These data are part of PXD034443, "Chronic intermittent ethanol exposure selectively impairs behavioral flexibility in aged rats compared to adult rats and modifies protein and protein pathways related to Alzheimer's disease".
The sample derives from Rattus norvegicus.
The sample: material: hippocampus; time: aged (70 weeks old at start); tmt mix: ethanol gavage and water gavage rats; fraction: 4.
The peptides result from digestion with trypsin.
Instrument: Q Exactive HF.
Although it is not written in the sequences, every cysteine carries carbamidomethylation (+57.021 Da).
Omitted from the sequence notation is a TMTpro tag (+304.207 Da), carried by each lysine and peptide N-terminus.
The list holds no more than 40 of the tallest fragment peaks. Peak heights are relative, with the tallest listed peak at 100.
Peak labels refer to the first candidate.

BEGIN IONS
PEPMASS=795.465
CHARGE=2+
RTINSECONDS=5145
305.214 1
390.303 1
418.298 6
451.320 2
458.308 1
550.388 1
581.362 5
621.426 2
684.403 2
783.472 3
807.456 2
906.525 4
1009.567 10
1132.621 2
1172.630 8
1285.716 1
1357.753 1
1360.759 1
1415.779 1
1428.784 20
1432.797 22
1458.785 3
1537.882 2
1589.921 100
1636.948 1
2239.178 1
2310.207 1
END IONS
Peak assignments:
1589.921 → precursor+
1009.567 → y(9)+
1172.630 → y(10)+
418.298 → b(1)+
581.362 → b(2)+
906.525 → b(5)+
783.472 → y(7)+
807.456 → b(4)+
684.403 → y(6)+
1132.621 → b(7)+
458.308 → y(4)+
390.303 → a(1)+
305.214 → intact tag
Best match: LYPEVPEILGR
Conf.: 99%
PTMs: only the fixed ones | Chemical formula: C68[13C]7H121N15[15N]2O20 | Intensity explained: 71% | Cleavages seen: 5 of 10 | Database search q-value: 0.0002 | From protein: Magnesium-dependent phosphatase 1 (Mdp1, D4A4U3) | Observed mass: 1588.915 Da